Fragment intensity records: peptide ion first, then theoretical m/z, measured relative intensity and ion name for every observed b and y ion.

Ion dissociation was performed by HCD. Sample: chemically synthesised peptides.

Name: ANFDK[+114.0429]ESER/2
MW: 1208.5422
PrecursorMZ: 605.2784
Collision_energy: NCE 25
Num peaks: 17
175.12 17 y1
186.09 49 b2
304.16 4 y2
333.16 9 b3
381.69 5 y5++
391.19 27 y3
439.20 4 y6++
448.18 11 b4
512.74 100 y7++
520.24 41 y4
569.76 35 y8++
690.32 8 b5
762.37 33 y5
819.36 9 b6
877.40 61 y6
906.40 4 b7
1024.47 57 y7

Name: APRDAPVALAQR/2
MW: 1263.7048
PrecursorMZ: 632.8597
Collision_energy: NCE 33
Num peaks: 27
169.10 10 b2
175.12 100 y1
303.18 7 y2
304.66 4 b6++
325.20 25 b3
354.20 6 b7++
374.21 13 y3
377.73 3 y7++
389.71 25 b8++
440.23 59 b4
446.26 17 b9++
481.77 6 b10++
487.30 7 y4
511.26 14 b5
548.81 43 y10++
558.34 14 y5
597.34 25 y11++
608.32 2 b6
657.40 5 y6
707.38 22 b7
754.46 83 y7
778.42 51 b8
825.49 70 y8
891.50 37 b9
940.52 58 y9
962.54 35 b10
1090.60 32 b11

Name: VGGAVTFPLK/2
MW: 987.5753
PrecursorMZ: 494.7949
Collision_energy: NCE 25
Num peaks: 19
147.11 5 y1
157.10 33 b2
214.12 18 b3
260.20 1 y2
285.16 33 b4
352.72 4 y6++
357.25 25 y3
384.22 10 b5
416.75 3 y8++
445.26 2 y9++
485.27 2 b6
504.32 13 y4
605.37 47 y5
632.34 2 b7
704.43 43 y6
775.47 10 y7
832.49 51 y8
842.48 1 b9
889.51 100 y9

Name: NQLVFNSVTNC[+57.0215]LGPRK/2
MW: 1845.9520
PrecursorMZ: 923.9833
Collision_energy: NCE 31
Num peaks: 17
243.11 100 b2
356.19 96 b3
400.27 6 y3
455.26 34 b4
457.29 15 y4
696.86 12 y12++
746.39 7 y13++
802.93 34 y14++
844.45 6 y7
866.96 4 y15++
945.49 41 y8
1044.56 19 y9
1131.59 30 y10
1245.64 47 y11
1392.71 92 y12
1491.77 34 y13
1604.86 19 y14

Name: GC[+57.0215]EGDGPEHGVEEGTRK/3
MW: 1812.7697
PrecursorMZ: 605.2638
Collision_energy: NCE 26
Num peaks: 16
218.06 31 b2
347.10 9 b3
404.12 1 b4
438.23 1 y8++
461.28 2 y4
506.76 2 y9++
519.15 5 b5
548.21 2 b11++
590.33 2 y5
619.81 6 y11++
648.32 38 y12++
705.83 12 y13++
719.37 3 y6
734.34 77 y14++
798.87 100 y15++
875.46 3 y8

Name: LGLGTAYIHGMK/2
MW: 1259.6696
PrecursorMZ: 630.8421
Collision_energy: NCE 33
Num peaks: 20
147.11 83 y1
171.11 45 b2
284.20 27 b3
335.17 40 y3
341.22 28 b4
410.21 10 y7++
460.74 13 y8++
472.23 47 y4
489.25 21 y9++
513.30 10 b6
545.79 30 y10++
574.30 23 y11++
585.32 27 y5
748.38 42 y6
819.42 35 y7
920.47 32 y8
926.51 12 b9
977.49 100 y9
1090.57 12 y10
1147.59 26 y11

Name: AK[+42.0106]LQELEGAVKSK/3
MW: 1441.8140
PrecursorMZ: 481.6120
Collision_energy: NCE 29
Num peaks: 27
147.11 5 y1
231.16 2 y4++
234.14 16 y2
242.15 100 b2
266.68 4 y5++
295.19 22 y6++
306.67 10 b5++
355.23 26 b3
359.71 6 y7++
362.24 19 y3
416.25 8 y8++
427.73 2 b7++
461.31 16 y4
480.77 2 y9++
483.29 16 b4
532.35 10 y5
541.30 4 b10++
544.80 16 y10++
589.37 98 y6
601.34 86 y11++
612.34 70 b5
686.40 18 y12++
718.41 67 y7
725.42 13 b6
831.49 19 y8
960.54 31 y9
1088.59 2 y10

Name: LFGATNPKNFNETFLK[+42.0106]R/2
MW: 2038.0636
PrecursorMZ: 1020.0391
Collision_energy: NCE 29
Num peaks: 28
175.12 37 y1
261.16 16 b2
318.18 32 b3
345.22 14 y2
389.22 10 b4
458.31 16 y3
472.25 10 b9++
490.27 4 b5
604.31 20 b6
605.38 5 y4
669.86 11 y10++
706.42 22 y5
718.39 45 y11++
775.41 18 y12++
825.93 16 y13++
829.46 3 b8
835.47 13 y6
861.45 5 y14++
889.96 46 y15++
943.50 6 b9
949.51 31 y7
963.50 19 y16++
1096.58 40 y8
1210.62 64 y9
1333.65 5 b12
1338.72 12 y10
1435.77 100 y11
1549.81 16 y12

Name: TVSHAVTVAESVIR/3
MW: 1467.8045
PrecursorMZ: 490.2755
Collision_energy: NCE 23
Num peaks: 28
175.12 15 y1
201.12 14 b2
237.66 3 y4++
288.20 21 y2
298.16 2 b6++
302.18 6 y5++
337.70 20 y6++
348.69 15 b7++
387.27 18 y3
398.22 15 b8++
433.74 19 b9++
437.75 3 y8++
474.30 100 y4
496.25 11 b5
498.26 11 b10++
541.78 4 b11++
591.31 4 b12++
595.32 21 b6
603.35 89 y5
634.85 22 y12++
674.38 86 y6
684.39 2 y13++
696.37 47 b7
773.45 11 y7
795.44 29 b8
866.47 19 b9
874.50 4 y8
995.52 3 b10

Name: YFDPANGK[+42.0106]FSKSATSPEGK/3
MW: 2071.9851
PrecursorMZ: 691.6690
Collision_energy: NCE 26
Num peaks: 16
147.11 3 y1
204.13 5 y2
311.14 17 b2
426.17 20 b3
430.23 6 y4
517.26 3 y5
618.31 4 y6
683.35 7 y13++
740.38 12 y14++
775.89 6 y15++
776.38 8 y8
824.42 100 y16++
881.93 71 y17++
955.47 11 y18++
991.51 3 y10
1138.57 1 y11